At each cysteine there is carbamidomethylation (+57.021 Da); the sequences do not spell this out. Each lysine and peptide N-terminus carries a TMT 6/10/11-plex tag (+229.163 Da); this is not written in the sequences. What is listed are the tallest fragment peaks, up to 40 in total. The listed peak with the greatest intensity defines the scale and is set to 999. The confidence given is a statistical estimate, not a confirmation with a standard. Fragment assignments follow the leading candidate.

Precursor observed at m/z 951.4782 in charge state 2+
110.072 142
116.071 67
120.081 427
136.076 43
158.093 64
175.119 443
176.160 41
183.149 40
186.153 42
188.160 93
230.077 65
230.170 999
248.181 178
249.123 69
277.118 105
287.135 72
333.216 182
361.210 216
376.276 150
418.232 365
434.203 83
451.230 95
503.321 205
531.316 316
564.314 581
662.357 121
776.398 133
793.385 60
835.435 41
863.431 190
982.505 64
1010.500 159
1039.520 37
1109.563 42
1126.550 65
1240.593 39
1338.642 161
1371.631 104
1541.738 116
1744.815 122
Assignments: 175.119 -> y1 +R, 451.230 -> y3 +FE, 564.314 -> y4 +I, 793.385 -> y6 +ND, 1039.520 -> y8 +FV, 1126.550 -> y9 +S, 1240.593 -> y10 +N, 1371.631 -> y11 +M, 1541.738 -> y13 +GI, 361.210 -> b1 +M, 418.232 -> b2 +G, 531.316 -> b3 +I, 662.357 -> b4 +M, 776.398 -> b5 +N, 863.431 -> b6 +S, 1010.500 -> b7 +F, 1109.563 -> b8 +V, 1338.642 -> b10 +ND, 158.093 -> y1-NH3, 287.135 -> y2-NH3, 434.203 -> y3-NH3, 333.216 -> a1, 503.321 -> a3, 835.435 -> a6, 982.505 -> a7, 230.077 -> internal ND, 249.123 -> internal FE-CO, 277.118 -> internal FE, 120.081 -> immonium F, 230.170 -> intact tag
Match: MGIMNSFVNDIFER (0.99)
Modifications: only the fixed ones | Formula: C81[13C]4H133N20[15N]O24S2 | Calculated monoisotopic mass: 1900.9378 Da | Mass error: +2.1 ppm | Explained intensity: 86% | Bond coverage: 11 of 13 | Specificity: one end was not made by the enzyme | Order not fixed by the main ion series: N9-D10, F12-E13

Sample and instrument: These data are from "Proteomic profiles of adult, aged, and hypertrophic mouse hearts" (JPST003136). Source organism: Mus musculus. Sample conditions: strain: C57BL/6J; material: heart left ventricle. Proteins were cut into peptides with trypsin. Fragment spectra were generated by HCD and measured on Q Exactive.